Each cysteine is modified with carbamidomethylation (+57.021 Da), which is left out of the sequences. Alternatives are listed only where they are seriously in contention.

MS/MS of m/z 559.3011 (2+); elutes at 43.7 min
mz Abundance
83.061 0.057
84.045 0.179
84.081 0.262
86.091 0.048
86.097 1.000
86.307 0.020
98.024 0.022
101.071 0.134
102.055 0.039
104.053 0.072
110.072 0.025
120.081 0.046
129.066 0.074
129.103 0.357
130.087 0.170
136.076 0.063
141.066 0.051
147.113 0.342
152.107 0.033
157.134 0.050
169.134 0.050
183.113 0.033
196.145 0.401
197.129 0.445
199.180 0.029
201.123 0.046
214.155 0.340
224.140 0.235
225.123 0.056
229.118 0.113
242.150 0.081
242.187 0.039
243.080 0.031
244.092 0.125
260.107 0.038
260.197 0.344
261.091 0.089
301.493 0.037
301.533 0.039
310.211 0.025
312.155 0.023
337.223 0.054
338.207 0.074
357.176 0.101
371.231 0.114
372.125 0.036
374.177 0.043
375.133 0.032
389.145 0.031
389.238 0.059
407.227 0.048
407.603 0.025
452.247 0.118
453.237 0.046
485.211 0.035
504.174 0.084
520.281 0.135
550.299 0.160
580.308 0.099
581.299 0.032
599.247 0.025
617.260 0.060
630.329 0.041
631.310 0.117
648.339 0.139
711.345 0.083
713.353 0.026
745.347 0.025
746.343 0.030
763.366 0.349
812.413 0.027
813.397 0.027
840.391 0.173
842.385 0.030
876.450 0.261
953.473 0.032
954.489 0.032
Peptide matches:
* QLLDQMELK (0.99)
Molecular formula: C48H84N12O16S; Error: +2.5 ppm; Explained intensity: 76%; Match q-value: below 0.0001; Species: Streptomyces peucetius; Measured neutral mass: 1116.588 Da
Fragment annotation: 84.045 = imm. E-H2O; 84.081 = imm. K-NH3; 86.097 = imm. L/I; 101.071 = a1; 102.055 = imm. E; 104.053 = imm. M; 129.103 = y1-H2O; 130.087 = y1-NH3; 147.113 = y1; 201.123 = int(LD-CO); 214.155 = a2; 224.140 = b2-H2O; 225.123 = b2-NH3; 229.118 = int(LD); 242.150 = b2; 242.187 = y2-H2O; 243.080 = int(ME-H2O); 244.092 = int(DQ); 260.107 = int(QM); 260.197 = y2; 261.091 = int(ME); 337.223 = b3-H2O; 338.207 = b3-NH3; 357.176 = int(LDQ); 371.231 = y3-H2O; 374.177 = int(MEL); 375.133 = int(DQM); 389.238 = y3; 452.247 = b4-H2O; 453.237 = b4-NH3; 504.174 = int(DQME); 520.281 = y4; 550.299 = precursor-H2O^2+; 580.308 = b5-H2O; 581.299 = b5-NH3; 630.329 = y5-H2O; 631.310 = y5-NH3; 648.339 = y5; 711.345 = b6-H2O; 746.343 = y6-NH3; 763.366 = y6; 840.391 = b7-H2O; 876.450 = y7; 953.473 = b8-H2O

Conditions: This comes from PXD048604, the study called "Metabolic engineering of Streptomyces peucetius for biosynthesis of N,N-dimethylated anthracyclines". The analysed material came from Streptomyces peucetius subsp. caesius. Enzyme: trypsin. Instrument: Q Exactive HF; fragmentation: HCD.